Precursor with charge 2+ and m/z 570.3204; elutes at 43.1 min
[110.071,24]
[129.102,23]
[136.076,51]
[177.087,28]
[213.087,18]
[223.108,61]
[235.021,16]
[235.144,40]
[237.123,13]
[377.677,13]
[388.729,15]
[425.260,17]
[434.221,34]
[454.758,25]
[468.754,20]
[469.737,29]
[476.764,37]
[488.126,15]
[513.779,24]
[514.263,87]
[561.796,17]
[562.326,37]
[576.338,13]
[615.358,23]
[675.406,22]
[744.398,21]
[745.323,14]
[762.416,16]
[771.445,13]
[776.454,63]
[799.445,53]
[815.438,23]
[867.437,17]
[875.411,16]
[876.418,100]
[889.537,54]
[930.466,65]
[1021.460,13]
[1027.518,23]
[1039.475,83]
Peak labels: immonium H 110.071, immonium Y 136.076, a2+ 223.108, y6++ 388.729, y3+ 425.260, y4+ 562.326, y5+ 675.406, y6+ 776.454, y7+ 889.537
Candidate sequences:
1. SYLTIHHRI (99%)
Elemental formula: C52H82N16O13 | Calculated mass: 1138.6247 Da | Explained intensity: 27% | Bonds covered: 5 of 8 | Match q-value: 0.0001
Probably mixed in: LPDAEGRQIAA/2 at m/z 570.80, with y6+ 615.358, y7+ 744.398, y8+ 815.438, b8+ 867.437, y9+ 930.466, y10+ 1027.518

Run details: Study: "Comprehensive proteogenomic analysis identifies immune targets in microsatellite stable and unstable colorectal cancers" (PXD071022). Taxonomy: Homo sapiens. The sample: material: primary tumor tissue (colon); clinical group: colorectal adenocarcinoma; extract: HLA class I peptides (W6/32 immunoprecipitation). Enzyme: none (no digestion step). The mass spectrometer was Orbitrap Ascend.